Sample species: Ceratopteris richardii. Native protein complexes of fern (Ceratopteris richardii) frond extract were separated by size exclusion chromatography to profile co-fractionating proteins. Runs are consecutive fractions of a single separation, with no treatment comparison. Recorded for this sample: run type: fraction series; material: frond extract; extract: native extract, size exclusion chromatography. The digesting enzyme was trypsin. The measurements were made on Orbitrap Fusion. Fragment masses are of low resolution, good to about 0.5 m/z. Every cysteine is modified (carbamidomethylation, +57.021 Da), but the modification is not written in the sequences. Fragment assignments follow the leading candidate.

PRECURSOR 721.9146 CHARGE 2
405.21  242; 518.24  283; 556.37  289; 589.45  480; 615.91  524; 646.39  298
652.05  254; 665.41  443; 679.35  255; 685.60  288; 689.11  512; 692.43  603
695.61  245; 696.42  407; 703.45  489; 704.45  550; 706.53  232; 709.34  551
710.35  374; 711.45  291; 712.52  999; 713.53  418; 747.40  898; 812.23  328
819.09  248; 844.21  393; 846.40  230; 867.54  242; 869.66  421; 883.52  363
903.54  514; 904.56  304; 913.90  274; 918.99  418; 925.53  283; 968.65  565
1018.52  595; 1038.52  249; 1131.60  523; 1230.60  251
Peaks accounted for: y3 at 405.21 | y4 at 518.24 | y11 2+ at 615.91 | y5 at 646.39 | b7 at 696.42 | y6 at 747.40 | y7 at 846.40 | y8 at 903.54 | y8 isotope at 904.56 | b9 at 925.53 | y9 at 1018.52 | b10 at 1038.52 | y10 at 1131.60 | y11 at 1230.60
Shortlist:
1. VLVLDGVTQLTER, probability 0.99
Theoretical neutral mass: 1441.8140 Da | Precursor error: +0.4 ppm | Explained intensity: 35% | Source protein: spermidine synthase (KP509_29G017000, A0A8T2R6P1) | Precursor neutral mass: 1441.815 Da | Order not fixed by the main ion series: V1-L2, T11-R13